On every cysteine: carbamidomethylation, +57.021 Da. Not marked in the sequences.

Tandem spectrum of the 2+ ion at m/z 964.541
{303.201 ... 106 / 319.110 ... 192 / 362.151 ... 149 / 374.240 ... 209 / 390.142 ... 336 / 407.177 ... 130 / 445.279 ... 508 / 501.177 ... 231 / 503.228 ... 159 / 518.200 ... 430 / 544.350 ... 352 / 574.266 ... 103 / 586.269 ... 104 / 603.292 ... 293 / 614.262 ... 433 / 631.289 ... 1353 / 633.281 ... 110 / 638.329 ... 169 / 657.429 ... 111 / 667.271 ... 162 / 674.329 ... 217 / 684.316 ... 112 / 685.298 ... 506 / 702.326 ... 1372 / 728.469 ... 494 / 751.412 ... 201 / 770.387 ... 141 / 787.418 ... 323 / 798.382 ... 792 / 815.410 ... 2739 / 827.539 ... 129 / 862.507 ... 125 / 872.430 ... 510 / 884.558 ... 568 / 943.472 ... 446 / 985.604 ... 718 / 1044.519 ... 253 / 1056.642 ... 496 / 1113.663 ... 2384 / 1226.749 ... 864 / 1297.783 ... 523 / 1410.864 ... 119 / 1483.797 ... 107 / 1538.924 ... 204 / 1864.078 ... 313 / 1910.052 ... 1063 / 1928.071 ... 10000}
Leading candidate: GM(+15.99)NAQLAIGATGVALVAAGVK
Match probability: 99%
Mods: oxidation on M2
Calculated monoisotopic mass: 1927.0561 Da
Matched intensity: 93%
Residues whose order the peaks leave open: G1-M2, G19-K21
Interpreted peaks: y3 at 303.201, b3 at 319.110, a4 at 362.151, y4 at 374.240, b4 at 390.142, y5 at 445.279, b5-NH3 at 501.177, b5 at 518.200, y6 at 544.350, a6 at 603.292, b6-NH3 at 614.262, b6 at 631.289, b7-CH4SO at 638.329, y7 at 657.429, a7 at 674.329, b7-H2O at 684.316, b7-NH3 at 685.298, b7 at 702.326, y8 at 728.469, b8-CH4SO at 751.412, a8 at 787.418, b8-NH3 at 798.382, b8 at 815.410, y9 at 827.539, y19 2+ at 862.507, b9 at 872.430, y10 at 884.558, b10 at 943.472, y11 at 985.604, b11 at 1044.519, y12 at 1056.642, y13 at 1113.663, y14 at 1226.749, y15 at 1297.783, y16 at 1410.864, b16 at 1483.797, y17 at 1538.924, prec at 1928.071

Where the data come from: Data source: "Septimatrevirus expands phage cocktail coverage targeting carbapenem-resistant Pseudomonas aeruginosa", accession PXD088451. enzyme=trypsin. The data come from timsTOF HT.